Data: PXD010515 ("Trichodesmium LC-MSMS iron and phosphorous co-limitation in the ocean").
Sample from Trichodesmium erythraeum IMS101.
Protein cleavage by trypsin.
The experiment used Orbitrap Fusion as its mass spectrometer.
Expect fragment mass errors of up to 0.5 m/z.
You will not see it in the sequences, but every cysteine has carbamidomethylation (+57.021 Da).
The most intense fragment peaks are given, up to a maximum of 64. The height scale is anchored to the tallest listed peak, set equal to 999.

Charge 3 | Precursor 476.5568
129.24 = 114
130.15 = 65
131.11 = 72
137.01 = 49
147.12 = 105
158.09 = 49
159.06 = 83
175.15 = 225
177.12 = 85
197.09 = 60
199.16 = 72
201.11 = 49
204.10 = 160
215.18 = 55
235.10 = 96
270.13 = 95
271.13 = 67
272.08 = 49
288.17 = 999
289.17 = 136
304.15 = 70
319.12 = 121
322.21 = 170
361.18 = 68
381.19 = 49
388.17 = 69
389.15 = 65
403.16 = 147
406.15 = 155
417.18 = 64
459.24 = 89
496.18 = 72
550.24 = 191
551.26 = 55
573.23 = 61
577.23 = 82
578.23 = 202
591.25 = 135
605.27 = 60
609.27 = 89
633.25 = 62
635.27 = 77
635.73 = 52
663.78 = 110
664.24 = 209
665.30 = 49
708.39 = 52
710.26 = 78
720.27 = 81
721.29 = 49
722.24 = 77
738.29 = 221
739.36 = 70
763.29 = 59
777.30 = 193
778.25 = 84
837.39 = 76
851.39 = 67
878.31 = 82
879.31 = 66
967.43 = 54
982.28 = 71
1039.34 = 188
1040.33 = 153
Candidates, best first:
* TGFRDEGDFDLR (confidence 99%)
Chemical formula: C61H90N18O22
Bond coverage: 9 of 11
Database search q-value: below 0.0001
Protein's organism: Trichodesmium erythraeum
Residues whose order the peaks leave open: F3-D5
Labelled peaks: 175.15 y1, 288.17 y2, 403.16 y3, 550.24 y4, 722.24 y6, 851.39 y7, 635.27 y10²⁺, 664.24 y11²⁺, 159.06 b2, 577.23 b5, 763.29 b7, 878.31 b8, 158.09 y1-NH3, 270.13 y2-H2O, 131.11 a2, 551.26 y4 M+1